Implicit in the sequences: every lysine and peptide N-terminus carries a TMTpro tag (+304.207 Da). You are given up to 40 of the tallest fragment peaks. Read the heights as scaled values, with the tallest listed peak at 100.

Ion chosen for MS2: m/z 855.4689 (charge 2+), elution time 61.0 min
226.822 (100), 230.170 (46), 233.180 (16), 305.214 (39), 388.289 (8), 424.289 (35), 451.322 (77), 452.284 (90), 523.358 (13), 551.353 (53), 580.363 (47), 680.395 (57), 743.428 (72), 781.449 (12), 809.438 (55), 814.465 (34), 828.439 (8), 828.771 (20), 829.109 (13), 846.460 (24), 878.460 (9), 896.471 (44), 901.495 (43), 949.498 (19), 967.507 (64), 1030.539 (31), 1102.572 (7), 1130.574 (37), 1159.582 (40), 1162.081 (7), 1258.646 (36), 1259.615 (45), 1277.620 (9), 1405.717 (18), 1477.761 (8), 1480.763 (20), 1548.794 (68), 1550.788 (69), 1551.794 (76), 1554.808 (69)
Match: FVEESAYEK (prob. 99%)
Molecular formula: C66[13C]14H122N12[15N]4O24; Monoisotopic mass: 1708.9169 Da; Matched intensity: 64%; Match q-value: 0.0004; Source protein: Histidine--tRNA ligase (hisS, P60913); Protein positions: 24-32; Neutral mass: 1708.923 Da
Interpreted peaks: cleaved tag (305.214); a1 (424.289); y1 (451.322); b1 (452.284); a2 (523.358); b2 (551.353); y2 (580.363); b3 (680.395); y3 (743.428); a4 (781.449); b4 (809.438); y4 (814.465); prec-H2O^2 (846.460); b5-H2O (878.460); b5 (896.471); y5 (901.495); b6-H2O (949.498); b6 (967.507); y6 (1030.539); a7 (1102.572); b7 (1130.574); y7 (1159.582); y8 (1258.646); b8 (1259.615)

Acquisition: The sample analysed here came from Bdellovibrio bacteriovorus HD100. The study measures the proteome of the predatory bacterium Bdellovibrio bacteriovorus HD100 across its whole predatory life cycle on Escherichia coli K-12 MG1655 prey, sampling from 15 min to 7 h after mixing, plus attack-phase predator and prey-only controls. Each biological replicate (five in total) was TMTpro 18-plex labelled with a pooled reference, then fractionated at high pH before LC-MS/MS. The sample: strain: HD100 and K-12 MG1655; material: cell pellet; genotype: wild type; medium: Ca/HEPES buffer. Peptides were generated by digestion with trypsin. Tandem mass spectra were obtained on Orbitrap Fusion Lumos.